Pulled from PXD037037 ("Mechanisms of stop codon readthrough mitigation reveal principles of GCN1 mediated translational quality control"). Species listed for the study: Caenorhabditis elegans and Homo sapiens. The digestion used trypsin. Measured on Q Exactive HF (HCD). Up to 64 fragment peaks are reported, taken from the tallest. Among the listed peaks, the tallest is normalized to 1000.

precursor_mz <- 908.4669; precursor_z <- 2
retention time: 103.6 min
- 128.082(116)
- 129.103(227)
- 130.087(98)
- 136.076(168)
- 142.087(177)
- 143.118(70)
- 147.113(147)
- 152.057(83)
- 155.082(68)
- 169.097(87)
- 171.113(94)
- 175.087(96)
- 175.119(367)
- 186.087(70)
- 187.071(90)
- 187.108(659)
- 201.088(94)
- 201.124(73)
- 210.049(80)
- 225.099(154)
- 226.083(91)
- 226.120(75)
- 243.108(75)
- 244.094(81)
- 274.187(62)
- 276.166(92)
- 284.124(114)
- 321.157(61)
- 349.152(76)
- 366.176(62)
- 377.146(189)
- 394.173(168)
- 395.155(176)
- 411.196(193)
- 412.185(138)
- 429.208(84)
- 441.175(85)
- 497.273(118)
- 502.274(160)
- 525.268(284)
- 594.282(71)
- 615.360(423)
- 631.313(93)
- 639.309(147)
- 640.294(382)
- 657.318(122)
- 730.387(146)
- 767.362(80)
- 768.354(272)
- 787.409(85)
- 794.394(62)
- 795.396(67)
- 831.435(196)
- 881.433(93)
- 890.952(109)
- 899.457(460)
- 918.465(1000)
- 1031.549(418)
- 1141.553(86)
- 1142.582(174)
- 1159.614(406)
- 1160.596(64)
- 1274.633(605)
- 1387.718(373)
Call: QNK(+58.01)LDQISTDLNNVR [75%] or another sequence or form [25%]
What each peak is: y1 (175.119); internal IS (201.124); b2-H2O (225.099); b2-NH3 (226.083); b2 (243.108); internal DQ (244.094); y2 (274.187); b3-H2O (411.196); b3-NH3 (412.185); b3 (429.208); y4 (502.274); b4-NH3 (525.268); y5 (615.360); b5-H2O (639.309); b5-NH3 (640.294); b5 (657.318); y6 (730.387); b6-H2O (767.362); b6-NH3 (768.354); y13(2+) (787.409); y7 (831.435); b7-NH3 (881.433); prec-H2O(2+) (899.457); y8 (918.465); y9 (1031.549); y10-NH3 (1142.582); y10 (1159.614); y11 (1274.633); y12 (1387.718)